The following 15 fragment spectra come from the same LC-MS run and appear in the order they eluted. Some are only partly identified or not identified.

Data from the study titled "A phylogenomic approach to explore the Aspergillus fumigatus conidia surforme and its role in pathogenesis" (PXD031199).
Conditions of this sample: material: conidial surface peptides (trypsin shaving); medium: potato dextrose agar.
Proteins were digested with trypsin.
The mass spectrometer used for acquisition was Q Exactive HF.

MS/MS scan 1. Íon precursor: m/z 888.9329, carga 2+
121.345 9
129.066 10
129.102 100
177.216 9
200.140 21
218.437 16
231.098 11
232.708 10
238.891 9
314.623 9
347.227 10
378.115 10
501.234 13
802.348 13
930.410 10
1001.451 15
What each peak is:
- 1001.451: b10+
- 802.348: b8+
- 501.234: b5+
- 347.227: y3+
- 930.410: b9+
Candidate peptides:
- KGEGEATEQATEQAKLS (highly likely, 90%)
Molecular formula: C72H121N21O31
Share of listed intensity explained: 22%

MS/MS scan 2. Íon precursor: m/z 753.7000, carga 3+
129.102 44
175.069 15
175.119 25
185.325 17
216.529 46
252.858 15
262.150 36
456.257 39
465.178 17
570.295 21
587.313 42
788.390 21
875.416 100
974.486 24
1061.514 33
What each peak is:
- 875.416: y8+
- 587.313: y5+
- 456.257: b4+
- 262.150: y2+
- 1061.514: y10+
- 175.119: y1+
- 974.486: y9+
- 788.390: y7+
- 570.295: y5-NH3+
- 175.069: internal SS
Candidate peptides:
- AQKQPESSVDQSVSSNPVESR (highly likely, 90%)
Molecular formula: C91H151N29O38
Share of listed intensity explained: 72%

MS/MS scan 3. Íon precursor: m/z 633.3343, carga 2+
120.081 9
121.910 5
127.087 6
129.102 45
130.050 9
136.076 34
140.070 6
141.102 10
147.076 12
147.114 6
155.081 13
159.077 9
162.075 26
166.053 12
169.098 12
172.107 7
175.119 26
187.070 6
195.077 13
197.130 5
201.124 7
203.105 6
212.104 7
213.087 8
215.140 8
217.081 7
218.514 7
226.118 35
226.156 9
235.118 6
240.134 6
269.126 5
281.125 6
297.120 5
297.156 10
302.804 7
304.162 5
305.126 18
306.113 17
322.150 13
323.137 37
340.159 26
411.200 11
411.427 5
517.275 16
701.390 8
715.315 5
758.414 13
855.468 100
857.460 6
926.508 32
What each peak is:
- 855.468: y9+
- 323.137: b3-NH3+
- 226.118: internal PQ
- 926.508: y10+
- 175.119: y1+
- 340.159: b3+
- 517.275: y5+
- 322.150: b3-H2O+
- 758.414: y8+
- 155.081: internal PG
- 195.077: b2-NH3+
- 169.098: internal AP
- 411.200: b4+
- 141.102: internal AP-CO
- 297.156: internal PQA
- 701.390: y7+
- 212.104: b2+
- 127.087: internal PG-CO
- 304.162: y2+
Candidate peptides:
- NPQAPGALGGVER (almost certain, 99%)
Molecular formula: C53H88N18O18
Share of listed intensity explained: 54%

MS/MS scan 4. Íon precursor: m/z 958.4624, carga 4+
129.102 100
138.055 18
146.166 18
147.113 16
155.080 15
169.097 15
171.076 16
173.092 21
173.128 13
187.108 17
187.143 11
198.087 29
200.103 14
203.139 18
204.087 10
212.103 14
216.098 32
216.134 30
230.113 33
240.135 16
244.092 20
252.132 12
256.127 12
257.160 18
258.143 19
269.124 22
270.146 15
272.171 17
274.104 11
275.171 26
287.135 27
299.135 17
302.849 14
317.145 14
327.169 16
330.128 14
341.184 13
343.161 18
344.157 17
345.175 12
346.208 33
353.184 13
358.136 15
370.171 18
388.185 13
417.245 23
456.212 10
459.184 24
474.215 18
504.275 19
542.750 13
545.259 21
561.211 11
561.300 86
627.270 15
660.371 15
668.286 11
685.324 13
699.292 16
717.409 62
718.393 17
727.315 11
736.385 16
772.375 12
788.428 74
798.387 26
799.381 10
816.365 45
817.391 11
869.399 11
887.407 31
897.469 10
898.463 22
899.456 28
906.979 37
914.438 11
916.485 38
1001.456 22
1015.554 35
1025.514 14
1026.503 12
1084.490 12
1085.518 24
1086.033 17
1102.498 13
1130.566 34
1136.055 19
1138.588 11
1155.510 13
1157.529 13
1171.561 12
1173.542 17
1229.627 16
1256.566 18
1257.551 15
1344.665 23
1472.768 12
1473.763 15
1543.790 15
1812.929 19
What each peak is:
- 129.102: y1-H2O+
- 561.300: y6+
- 788.428: y9+
- 816.365: b8+
- 916.485: y10+
- 906.979: y19++
- 1015.554: y11+
- 1130.566: y12+
- 346.208: y3+
- 230.113: internal TQ
- 216.098: internal NT
- 887.407: b9+
- 216.134: b2+
- 198.087: internal NT-H2O
- 899.456: y10-NH3+
- 287.135: internal ANT
- 275.171: y2+
- 417.245: y4+
- 1344.665: y14+
- 898.463: y10-H2O+
- 269.124: internal ANT-H2O
- 1001.456: b10+
- 173.092: b3++
- 545.259: b5+
- 244.092: internal QD
- 504.275: y5+
- 1812.929: y19+
- 258.143: y2-NH3+
- 1136.055: y24++
- 474.215: b4+
- 257.160: y2-H2O+
- 343.161: internal DVQ
- 1256.566: b13-H2O+
- 344.157: internal TGGQ
- 1173.542: b12+
- 299.135: internal TQS-H2O
- 699.292: b7-H2O+
- 147.113: y1+
- 1229.627: y13+
- 327.169: b3-H2O+
- 358.136: internal GGQD
- 1473.763: y15+ isotope
- 1543.790: y16+
- 270.146: internal PAT
- 169.097: internal PA
- 1257.551: b13-NH3+
- 660.371: y7+
- 200.103: internal QA
- 317.145: internal TQS
- 212.103: internal TQ-H2O
- 330.128: internal EEA
- 1102.498: b11+
- 388.185: internal NTAT
- 341.184: internal PATA
- 1155.510: b12-H2O+
- 542.750: b11-H2O++
- 1472.768: y15+
- 252.132: internal PAT-H2O
- 1084.490: b11-H2O+
- 1171.561: y25++
- 345.175: b3+
- 869.399: b9-H2O+
- 456.212: b4-H2O+
Candidate peptides:
- SKEEAGDVANTATQSATGGQDPATAKDVDVQAGVGSAAQK (almost certain, 99%)
Molecular formula: C155H256N48O65
Share of listed intensity explained: 71%

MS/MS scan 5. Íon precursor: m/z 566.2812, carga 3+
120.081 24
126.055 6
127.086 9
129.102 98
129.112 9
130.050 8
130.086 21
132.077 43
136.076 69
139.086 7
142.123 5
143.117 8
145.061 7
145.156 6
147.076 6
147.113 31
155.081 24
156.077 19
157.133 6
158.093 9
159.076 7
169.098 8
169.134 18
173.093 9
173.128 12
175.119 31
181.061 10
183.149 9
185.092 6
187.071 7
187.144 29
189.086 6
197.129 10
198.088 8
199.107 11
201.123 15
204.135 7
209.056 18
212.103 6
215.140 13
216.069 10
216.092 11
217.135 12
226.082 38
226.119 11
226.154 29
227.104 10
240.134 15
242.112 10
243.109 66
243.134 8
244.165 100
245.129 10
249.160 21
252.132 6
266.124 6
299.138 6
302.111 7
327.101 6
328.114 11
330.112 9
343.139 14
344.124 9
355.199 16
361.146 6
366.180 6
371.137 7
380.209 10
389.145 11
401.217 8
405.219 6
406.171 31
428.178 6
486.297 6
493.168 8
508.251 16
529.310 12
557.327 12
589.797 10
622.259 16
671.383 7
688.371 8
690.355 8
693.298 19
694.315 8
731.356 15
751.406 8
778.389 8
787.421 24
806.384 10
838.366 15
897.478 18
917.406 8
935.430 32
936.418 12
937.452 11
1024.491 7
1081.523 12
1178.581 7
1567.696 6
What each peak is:
- 244.165: y2+
- 129.102: y1-H2O+
- 136.076: immonium Y
- 243.109: b2+
- 226.082: b2-NH3+
- 406.171: b3+
- 147.113: y1+
- 226.154: y2-H2O+
- 130.086: y1-NH3+
- 355.199: y3-H2O+
- 557.327: y5+
- 1081.523: y11+
- 389.145: b3-NH3+
- 242.112: internal PGS
- 589.797: y12++
- 751.406: y7+
- 1024.491: y10+
- 1178.581: y12+
- 266.124: internal GHA
- 428.178: internal PGSGE
- 486.297: y4+
Candidate peptides:
- NQYIPGSGEGHALEPK (almost certain, 99%)
Molecular formula: C74H113N21O25
Share of listed intensity explained: 39%

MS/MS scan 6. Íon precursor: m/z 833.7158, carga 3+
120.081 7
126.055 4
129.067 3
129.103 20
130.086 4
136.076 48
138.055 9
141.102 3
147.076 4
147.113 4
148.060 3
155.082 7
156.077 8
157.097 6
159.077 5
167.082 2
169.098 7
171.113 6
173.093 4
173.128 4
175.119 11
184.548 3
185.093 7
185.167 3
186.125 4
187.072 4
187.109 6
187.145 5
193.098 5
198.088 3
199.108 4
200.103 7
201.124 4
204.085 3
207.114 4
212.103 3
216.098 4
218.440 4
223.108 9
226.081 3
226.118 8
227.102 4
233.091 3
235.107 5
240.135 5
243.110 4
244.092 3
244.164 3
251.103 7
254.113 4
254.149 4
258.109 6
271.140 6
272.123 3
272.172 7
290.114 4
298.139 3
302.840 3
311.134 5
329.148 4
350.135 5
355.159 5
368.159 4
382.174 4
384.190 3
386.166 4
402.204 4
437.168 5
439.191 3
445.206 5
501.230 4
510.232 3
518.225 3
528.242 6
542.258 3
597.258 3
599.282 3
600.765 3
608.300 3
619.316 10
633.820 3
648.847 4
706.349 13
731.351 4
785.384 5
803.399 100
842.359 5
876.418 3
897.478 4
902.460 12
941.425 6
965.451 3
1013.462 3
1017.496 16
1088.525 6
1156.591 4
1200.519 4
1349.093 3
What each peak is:
- 803.399: y8+
- 136.076: immonium Y
- 129.103: internal VG-CO
- 1017.496: y10+
- 706.349: y7+
- 902.460: y9+
- 175.119: y1+
- 619.316: y6+
- 223.108: internal YS-CO
- 200.103: b3+
- 251.103: internal YS
- 185.093: internal PS
- 258.109: internal GAE
- 528.242: b7+
- 941.425: b11+
- 1088.525: y11+
- 157.097: internal VG
- 271.140: b4+
- 235.107: internal YA
- 785.384: y8-H2O+
- 159.077: internal SA
- 842.359: b10+
- 350.135: internal YAD
- 437.168: internal SYAD
- 386.166: internal AAEN
- 187.072: internal EG
- 382.174: b5-H2O+
- 254.113: internal AAE-H2O
- 501.230: internal PSSSAA
- 207.114: internal YA-CO
- 216.098: internal EN-CO
- 402.204: y8++
- 329.148: internal AGAE
- 226.081: internal EN-H2O
- 510.232: b7-H2O+
- 233.091: internal YS-H2O
- 439.191: b6-H2O+
- 129.067: internal AG
- 244.092: internal EN
- 1013.462: y20-NH3++
- 272.123: internal AAE
- 599.282: b8+
- 167.082: internal PS-H2O
Candidate peptides:
- AAGAEGAAENVGYSYADVPSSSAAQR (almost certain, 99%)
Molecular formula: C104H159N31O41
Share of listed intensity explained: 62%

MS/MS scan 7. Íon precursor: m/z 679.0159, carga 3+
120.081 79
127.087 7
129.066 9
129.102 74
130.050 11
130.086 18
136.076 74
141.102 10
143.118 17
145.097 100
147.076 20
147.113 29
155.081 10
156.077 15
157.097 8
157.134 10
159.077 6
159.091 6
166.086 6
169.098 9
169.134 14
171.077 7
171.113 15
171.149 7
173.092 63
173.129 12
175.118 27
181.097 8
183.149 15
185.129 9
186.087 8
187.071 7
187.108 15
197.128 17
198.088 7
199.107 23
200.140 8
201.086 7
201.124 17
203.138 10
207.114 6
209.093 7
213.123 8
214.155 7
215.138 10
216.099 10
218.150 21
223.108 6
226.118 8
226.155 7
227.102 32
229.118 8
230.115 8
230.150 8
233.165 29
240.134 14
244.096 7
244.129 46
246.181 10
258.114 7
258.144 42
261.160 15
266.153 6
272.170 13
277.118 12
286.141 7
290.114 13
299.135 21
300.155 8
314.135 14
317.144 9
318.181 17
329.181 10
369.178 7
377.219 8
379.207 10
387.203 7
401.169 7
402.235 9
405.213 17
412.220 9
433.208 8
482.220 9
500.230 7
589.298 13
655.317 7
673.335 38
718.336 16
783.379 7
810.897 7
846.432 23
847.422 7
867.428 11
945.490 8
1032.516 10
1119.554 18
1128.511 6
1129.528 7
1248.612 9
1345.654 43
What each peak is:
- 145.097: a2+
- 120.081: immonium F
- 129.102: y1-H2O+
- 173.092: b2+
- 1345.654: y12+
- 258.144: internal SGI
- 673.335: y12++
- 147.113: y1+
- 846.432: y7+
- 299.135: b4-H2O+
- 218.150: y2+
- 130.086: y1-NH3+
- 1119.554: y10+
- 318.181: internal GIF
- 201.124: y2-NH3+
- 405.213: internal SGIF
- 718.336: y6+
- 240.134: internal SGI-H2O
- 314.135: internal PES
- 589.298: y5+
- 216.099: internal ASG
- 155.081: b2-H2O+
- 1032.516: y9+
- 329.181: y3-H2O+
- 402.235: internal SSVK
- 317.144: b4+
- 412.220: b5-H2O+
- 1248.612: y11+
- 945.490: y8+
- 200.140: y2-H2O+
- 286.141: y5-H2O++
- 401.169: internal PESS
- 198.088: internal ASG-H2O
Candidate peptides:
- TASGIFLPESSVKEQNEAK (almost certain, 99%)
Molecular formula: C88H143N23O32
Share of listed intensity explained: 50%

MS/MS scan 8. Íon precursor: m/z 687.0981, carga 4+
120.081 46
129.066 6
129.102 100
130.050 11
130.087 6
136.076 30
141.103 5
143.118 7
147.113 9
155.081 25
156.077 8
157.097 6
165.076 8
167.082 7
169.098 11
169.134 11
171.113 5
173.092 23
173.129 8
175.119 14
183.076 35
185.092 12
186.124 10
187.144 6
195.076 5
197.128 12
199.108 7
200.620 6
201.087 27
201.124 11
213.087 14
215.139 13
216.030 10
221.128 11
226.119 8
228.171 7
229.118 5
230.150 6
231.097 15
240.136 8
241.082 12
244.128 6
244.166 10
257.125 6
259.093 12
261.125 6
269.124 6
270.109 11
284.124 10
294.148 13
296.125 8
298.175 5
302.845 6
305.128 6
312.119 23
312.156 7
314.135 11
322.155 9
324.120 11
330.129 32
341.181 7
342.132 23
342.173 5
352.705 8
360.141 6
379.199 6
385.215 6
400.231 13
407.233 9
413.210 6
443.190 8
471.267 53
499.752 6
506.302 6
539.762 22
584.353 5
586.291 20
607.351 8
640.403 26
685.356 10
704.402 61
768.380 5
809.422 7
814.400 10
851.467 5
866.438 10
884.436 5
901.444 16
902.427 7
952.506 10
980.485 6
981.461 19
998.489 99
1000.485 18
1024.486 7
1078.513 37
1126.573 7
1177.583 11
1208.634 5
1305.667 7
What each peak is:
- 998.489: y10+
- 471.267: y5+
- 183.076: b2-H2O+
- 330.129: b3+
- 201.087: b2+
- 173.092: a2+
- 312.119: b3-H2O+
- 586.291: y6+
- 981.461: y10-NH3+
- 901.444: y9+
- 175.119: y1+
- 400.231: y4+
- 270.109: internal GPD
- 314.135: internal PSE
- 284.124: internal DAP
- 814.400: y8+
- 685.356: y7+
- 240.136: internal APA
- 296.125: internal PSE-H2O
- 226.119: internal PAG
- 1126.573: y11+
- 312.156: internal PDV
- 980.485: y10-H2O+
- 499.752: y10++
- 200.620: y4++
- 1208.634: y23++
- 768.380: y22+++
Candidate peptides:
- EAEIPPERETVGPDVKPSEVDAPAGR (highly likely, 90%)
Molecular formula: C117H189N33O43
Share of listed intensity explained: 35%

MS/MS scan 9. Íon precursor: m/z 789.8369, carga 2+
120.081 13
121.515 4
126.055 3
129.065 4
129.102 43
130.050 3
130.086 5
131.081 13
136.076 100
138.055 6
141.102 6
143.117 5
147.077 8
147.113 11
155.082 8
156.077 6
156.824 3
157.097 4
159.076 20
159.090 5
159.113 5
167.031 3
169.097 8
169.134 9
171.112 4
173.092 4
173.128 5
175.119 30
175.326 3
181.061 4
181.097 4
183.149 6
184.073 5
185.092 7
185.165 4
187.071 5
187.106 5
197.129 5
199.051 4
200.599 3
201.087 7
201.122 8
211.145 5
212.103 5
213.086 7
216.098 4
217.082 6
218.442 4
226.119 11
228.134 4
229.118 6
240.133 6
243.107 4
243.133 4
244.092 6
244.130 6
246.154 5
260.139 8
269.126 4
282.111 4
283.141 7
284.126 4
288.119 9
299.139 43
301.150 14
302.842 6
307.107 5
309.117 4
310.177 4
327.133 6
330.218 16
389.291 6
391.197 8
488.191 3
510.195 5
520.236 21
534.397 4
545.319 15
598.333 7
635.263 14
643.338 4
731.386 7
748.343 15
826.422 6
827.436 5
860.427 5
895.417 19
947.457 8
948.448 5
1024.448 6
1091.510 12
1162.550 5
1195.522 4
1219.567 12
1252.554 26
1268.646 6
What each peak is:
- 136.076: immonium Y
- 299.139: a2+
- 175.119: y1+
- 1252.554: y11+
- 520.236: y4+
- 895.417: y7+
- 748.343: y6+
- 635.263: y5+
- 120.081: immonium F
- 391.197: y3+
- 1024.448: y8+
- 327.133: b2+
- 309.117: b2-H2O+
- 1195.522: y10+
Candidate peptides:
- YYGGNEFIDESER (almost certain, 99%)
Molecular formula: C69H95N17O26
Share of listed intensity explained: 36%

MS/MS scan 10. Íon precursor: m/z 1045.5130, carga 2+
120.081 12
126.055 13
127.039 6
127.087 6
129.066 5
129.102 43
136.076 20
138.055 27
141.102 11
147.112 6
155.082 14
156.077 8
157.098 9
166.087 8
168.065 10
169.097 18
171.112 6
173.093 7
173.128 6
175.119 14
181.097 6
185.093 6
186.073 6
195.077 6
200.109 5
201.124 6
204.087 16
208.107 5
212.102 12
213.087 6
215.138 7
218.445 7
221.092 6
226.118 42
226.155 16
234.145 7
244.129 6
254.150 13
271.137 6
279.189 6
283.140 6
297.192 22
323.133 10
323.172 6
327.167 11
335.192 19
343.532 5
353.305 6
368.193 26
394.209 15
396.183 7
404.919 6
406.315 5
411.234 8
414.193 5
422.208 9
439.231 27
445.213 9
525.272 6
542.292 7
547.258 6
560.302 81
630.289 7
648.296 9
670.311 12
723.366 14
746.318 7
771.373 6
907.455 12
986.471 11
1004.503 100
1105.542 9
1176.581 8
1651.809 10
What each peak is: no assignments
Candidate peptides: none found

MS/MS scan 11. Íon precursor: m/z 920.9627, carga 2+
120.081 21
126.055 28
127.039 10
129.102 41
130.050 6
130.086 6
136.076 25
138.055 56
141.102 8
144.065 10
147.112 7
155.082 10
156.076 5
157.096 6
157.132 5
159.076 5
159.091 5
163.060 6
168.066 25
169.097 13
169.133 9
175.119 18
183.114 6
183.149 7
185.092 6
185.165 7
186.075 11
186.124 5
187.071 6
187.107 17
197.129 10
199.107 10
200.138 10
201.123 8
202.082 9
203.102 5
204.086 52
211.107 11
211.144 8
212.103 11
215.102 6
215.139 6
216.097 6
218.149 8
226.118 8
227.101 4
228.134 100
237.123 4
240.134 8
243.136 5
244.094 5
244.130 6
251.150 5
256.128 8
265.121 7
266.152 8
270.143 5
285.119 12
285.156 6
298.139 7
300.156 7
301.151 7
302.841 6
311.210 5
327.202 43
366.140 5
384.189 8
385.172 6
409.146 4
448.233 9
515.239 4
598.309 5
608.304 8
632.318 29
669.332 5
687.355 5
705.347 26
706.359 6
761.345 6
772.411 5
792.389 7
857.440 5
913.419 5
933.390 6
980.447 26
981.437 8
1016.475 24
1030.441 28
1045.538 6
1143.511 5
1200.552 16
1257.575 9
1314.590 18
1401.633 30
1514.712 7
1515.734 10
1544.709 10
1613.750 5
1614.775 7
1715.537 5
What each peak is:
- 228.134: b2+
- 327.202: b3+
- 1401.633: y14+
- 632.318: y5+
- 1016.475: y9+
- 1314.590: y13+
- 175.119: y1+
- 1200.552: y11+
- 212.103: internal GGP
- 211.107: b2-NH3+
- 200.138: a2+
- 448.233: y3+
- 202.082: internal SGG
- 1257.575: y12+
- 256.128: internal PGT
- 1514.712: y15+
- 385.172: internal PGTE
- 761.345: y6+
- 159.091: immonium W
Candidate peptides:
- VQVISGGPSPGTEPSSWR (almost certain, 99%)
Molecular formula: C80H125N23O27
Share of listed intensity explained: 31%

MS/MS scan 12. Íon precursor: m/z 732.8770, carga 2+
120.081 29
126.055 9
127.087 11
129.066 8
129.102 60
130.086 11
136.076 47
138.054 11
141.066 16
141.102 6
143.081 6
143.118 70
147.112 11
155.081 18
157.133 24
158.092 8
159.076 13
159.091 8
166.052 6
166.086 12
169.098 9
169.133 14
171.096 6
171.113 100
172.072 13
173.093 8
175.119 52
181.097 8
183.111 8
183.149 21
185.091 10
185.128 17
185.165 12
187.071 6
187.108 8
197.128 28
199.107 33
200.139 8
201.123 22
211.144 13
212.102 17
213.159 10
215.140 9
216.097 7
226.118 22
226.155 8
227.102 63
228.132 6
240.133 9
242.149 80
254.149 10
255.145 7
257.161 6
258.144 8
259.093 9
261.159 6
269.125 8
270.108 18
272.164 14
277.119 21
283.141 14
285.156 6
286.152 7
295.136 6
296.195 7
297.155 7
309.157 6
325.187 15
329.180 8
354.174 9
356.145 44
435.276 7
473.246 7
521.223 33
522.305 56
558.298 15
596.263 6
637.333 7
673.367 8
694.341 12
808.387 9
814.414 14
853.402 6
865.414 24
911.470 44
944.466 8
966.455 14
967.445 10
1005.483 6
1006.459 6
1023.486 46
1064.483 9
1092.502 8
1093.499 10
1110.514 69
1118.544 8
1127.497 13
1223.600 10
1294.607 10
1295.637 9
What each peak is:
- 171.113: b2+
- 242.149: b3+
- 143.118: a2+
- 1110.514: y11+
- 522.305: y4+
- 175.119: y1+
- 1023.486: y10+
- 120.081: immonium F
- 865.414: y8+
- 966.455: y9+
- 694.341: y6+
- 1223.600: y12+
- 1093.499: y11-NH3+
- 808.387: y7+
- 240.133: internal LSG-H2O
- 258.144: internal LSG
- 1092.502: y11-H2O+
- 158.092: y1-NH3+
- 329.180: internal ALSG
- 435.276: y3+
- 216.097: internal GTG
- 637.333: y5+
- 1005.483: y10-H2O+
- 1006.459: y10-NH3+
Candidate peptides:
- AVALSGTGNGDSFLR (almost certain, 99%)
Molecular formula: C62H101N19O22
Share of listed intensity explained: 38%

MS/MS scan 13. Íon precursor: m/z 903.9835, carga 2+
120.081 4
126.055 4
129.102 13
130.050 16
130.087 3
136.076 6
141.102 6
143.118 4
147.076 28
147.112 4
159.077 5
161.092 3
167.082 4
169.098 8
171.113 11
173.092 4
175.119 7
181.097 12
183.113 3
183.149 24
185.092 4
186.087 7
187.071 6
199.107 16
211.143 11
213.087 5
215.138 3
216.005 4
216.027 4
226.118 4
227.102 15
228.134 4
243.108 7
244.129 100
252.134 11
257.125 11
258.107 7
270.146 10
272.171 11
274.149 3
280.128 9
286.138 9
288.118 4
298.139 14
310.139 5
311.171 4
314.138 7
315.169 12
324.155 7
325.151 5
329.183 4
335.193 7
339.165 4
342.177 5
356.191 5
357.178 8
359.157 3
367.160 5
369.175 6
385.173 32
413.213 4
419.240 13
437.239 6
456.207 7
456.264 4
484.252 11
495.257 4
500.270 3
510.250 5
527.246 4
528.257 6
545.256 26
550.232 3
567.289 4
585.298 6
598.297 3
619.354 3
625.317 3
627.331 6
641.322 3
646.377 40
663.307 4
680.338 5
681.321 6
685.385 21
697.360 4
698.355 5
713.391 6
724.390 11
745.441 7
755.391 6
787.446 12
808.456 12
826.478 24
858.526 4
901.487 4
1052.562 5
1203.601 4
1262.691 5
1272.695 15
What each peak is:
- 545.256: y6+
- 826.478: b8+
- 808.456: b8-H2O+
- 257.125: b3+
- 484.252: b5+
- 258.107: y3-H2O+
- 713.391: b7+
- 585.298: b6+
- 755.391: y8+
- 1052.562: b10+
- 527.246: y6-H2O+
- 567.289: b6-H2O+
- 161.092: y2+
Candidate peptides:
- AGQQVTKIPEPIPTADAA (highly likely, 85%)
Molecular formula: C79H131N21O27
Share of listed intensity explained: 14%

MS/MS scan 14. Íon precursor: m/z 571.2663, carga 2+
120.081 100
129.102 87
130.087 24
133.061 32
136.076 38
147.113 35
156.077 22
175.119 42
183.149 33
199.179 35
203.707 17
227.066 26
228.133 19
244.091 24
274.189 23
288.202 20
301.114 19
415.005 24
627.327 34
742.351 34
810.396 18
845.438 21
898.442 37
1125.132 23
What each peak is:
- 120.081: immonium F
- 175.119: y1+
- 898.442: y8+
- 742.351: y6+
- 627.327: y5+
- 227.066: b2-NH3+
- 244.091: b2+
- 301.114: b3+
Candidate peptides:
- DQGVDFFASR (almost certain, 99%)
Molecular formula: C50H72N14O17
Share of listed intensity explained: 40%

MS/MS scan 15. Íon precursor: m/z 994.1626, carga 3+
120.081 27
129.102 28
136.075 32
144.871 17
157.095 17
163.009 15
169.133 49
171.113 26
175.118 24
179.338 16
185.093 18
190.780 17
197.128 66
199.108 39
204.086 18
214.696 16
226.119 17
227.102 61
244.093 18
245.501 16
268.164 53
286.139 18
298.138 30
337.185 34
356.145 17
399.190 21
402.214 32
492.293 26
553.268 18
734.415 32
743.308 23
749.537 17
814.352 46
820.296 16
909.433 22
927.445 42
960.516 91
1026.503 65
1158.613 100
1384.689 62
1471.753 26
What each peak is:
- 1158.613: y10+
- 960.516: y8+
- 197.128: internal VP
- 1026.503: b11+
- 1384.689: y12+
- 227.102: internal PE
- 268.164: internal PVA
- 169.133: internal VP-CO
- 814.352: b9+
- 927.445: b10+
- 199.108: internal PT
- 734.415: y6+
- 298.138: b3+
- 120.081: immonium F
- 1471.753: y13+
- 492.293: y4+
- 171.113: internal VA
- 175.118: y1+
- 909.433: b10-H2O+
- 553.268: b6-H2O+
- 185.093: internal SP
- 244.093: internal GGE
- 356.145: internal PEE
- 157.095: internal SP-CO
Candidate peptides:
- APEATTGGEIVPVASESPEPTPEELGFLR (highly likely, 90%)
Molecular formula: C131H206N32O47
Share of listed intensity explained: 73%